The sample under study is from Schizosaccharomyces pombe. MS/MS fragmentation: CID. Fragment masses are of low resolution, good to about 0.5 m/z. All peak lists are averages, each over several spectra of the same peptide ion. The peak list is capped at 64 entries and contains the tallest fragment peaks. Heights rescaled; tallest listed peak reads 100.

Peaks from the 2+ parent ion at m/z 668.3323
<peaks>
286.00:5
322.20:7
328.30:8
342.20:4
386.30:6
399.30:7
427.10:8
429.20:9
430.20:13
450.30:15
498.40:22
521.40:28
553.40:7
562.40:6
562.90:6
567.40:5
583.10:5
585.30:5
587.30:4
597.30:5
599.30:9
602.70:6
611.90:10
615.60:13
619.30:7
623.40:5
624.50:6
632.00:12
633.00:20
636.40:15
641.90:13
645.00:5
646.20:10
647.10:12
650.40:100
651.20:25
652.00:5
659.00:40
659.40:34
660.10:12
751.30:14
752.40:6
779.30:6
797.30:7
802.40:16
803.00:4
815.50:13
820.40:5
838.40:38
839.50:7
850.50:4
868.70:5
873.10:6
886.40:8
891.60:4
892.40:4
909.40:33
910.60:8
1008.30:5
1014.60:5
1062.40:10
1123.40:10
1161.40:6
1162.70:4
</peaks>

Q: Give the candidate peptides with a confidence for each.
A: IVDVASTEAQM(+15.99)R 0.99

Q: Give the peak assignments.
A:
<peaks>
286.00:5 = none
322.20:7 = y2
328.30:8 = b3
342.20:4 = none
386.30:6 = none
399.30:7 = a4
427.10:8 = none
429.20:9 = none
430.20:13 = none
450.30:15 = y3
498.40:22 = b5
521.40:28 = y4
553.40:7 = none
562.40:6 = y10 2+
562.90:6 = none
567.40:5 = b6-H2O
583.10:5 = none
585.30:5 = b6
587.30:4 = none
597.30:5 = none
599.30:9 = none
602.70:6 = none
611.90:10 = y11 2+
615.60:13 = none
619.30:7 = none
623.40:5 = none
624.50:6 = none
632.00:12 = none
633.00:20 = none
636.40:15 = none
641.90:13 = none
645.00:5 = none
646.20:10 = none
647.10:12 = none
650.40:100 = y5
651.20:25 = none
652.00:5 = none
659.00:40 = parent-H2O 2+
659.40:34 = none
660.10:12 = none
751.30:14 = y6
752.40:6 = y6 iso1
779.30:6 = none
797.30:7 = none
802.40:16 = none
803.00:4 = none
815.50:13 = b8
820.40:5 = y7-H2O
838.40:38 = y7
839.50:7 = y7 iso1
850.50:4 = none
868.70:5 = none
873.10:6 = none
886.40:8 = b9
891.60:4 = none
892.40:4 = none
909.40:33 = y8
910.60:8 = y8 iso1
1008.30:5 = none
1014.60:5 = b10
1062.40:10 = none
1123.40:10 = none
1161.40:6 = none
1162.70:4 = none
</peaks>

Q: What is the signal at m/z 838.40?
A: The ion observed at m/z 838.40 is y7. It represents the last 7 residues (STEAQMR), charge 1+.

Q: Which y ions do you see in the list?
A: y2, y3, y4, y5, y6, y7, y8, y10 and y11.

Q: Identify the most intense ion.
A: That's y5 at m/z 650.40, in other words the last 5 residues (EAQMR), charge 1+.